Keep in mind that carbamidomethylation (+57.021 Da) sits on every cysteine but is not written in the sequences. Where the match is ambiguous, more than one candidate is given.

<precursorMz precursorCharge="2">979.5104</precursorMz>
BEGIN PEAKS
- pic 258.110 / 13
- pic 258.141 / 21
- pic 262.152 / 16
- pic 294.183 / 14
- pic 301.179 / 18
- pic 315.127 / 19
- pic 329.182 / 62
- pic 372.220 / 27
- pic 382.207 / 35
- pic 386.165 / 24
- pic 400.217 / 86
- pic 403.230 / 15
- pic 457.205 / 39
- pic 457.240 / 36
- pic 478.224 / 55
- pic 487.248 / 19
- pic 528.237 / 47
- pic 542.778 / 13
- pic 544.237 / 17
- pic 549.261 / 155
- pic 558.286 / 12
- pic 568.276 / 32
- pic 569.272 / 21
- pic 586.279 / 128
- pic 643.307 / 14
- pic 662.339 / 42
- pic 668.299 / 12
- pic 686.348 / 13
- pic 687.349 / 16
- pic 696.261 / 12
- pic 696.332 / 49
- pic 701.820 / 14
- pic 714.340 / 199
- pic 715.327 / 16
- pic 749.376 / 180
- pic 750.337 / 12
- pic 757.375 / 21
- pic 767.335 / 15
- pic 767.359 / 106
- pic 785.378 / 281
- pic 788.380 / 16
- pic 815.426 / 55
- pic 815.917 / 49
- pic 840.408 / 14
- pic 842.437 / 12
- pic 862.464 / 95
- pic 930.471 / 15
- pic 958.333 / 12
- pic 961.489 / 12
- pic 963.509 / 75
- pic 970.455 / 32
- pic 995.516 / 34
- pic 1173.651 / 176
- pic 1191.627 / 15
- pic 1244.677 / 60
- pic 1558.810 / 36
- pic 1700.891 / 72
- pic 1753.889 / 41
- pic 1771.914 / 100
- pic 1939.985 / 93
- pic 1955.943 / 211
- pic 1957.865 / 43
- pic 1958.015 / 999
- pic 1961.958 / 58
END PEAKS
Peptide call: SVAAAGEQAPLTLSIADTSR
P(correct): 0.99
Lower-ranked matches: none in contention
Theoretical neutral mass: 1957.0116 Da; Share of listed intensity explained: 78%; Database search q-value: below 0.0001; Neutral mass: 1957.006 Da; Residues whose order the peaks leave open: S1-V2, P10-L11, D17-T18, S19-R20
Peak identities:
m/z 258.110: internal-EQ
m/z 258.141: b3+
m/z 262.152: y2+
m/z 315.127: internal-GEQ
m/z 329.182: b4+
m/z 382.207: b5-H2O+
m/z 386.165: internal-AGEQ
m/z 400.217: b5+
m/z 457.240: b6+
m/z 478.224: y4+
m/z 549.261: y5+
m/z 558.286: a7+
m/z 568.276: b7-H2O+
m/z 586.279: b7+
m/z 662.339: y6+
m/z 686.348: a8+
m/z 696.332: b8-H2O+
m/z 714.340: b8+
m/z 749.376: y7+
m/z 767.359: b9-H2O+
m/z 785.378: b9+
m/z 815.426: y16++
m/z 842.437: y17-NH3++
m/z 862.464: y8+
m/z 963.509: y9+
m/z 995.516: b11+
m/z 1173.651: y11+
m/z 1191.627: b13-H2O+
m/z 1244.677: y12+
m/z 1558.810: y15+
m/z 1700.891: y17+
m/z 1753.889: y18-H2O+
m/z 1771.914: y18+
m/z 1958.015: p+

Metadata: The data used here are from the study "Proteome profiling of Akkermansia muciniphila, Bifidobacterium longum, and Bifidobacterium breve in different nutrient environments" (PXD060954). The biological material was derived from Akkermansia muciniphila ATCC BAA-835. Recorded for this sample: strain: ATCC BAA-835; treatment: monoculture; medium: BHI base medium; material: cell pellet; time: 24 h. Digestion: trypsin. Measurements were performed with timsTOF Pro as the instrument.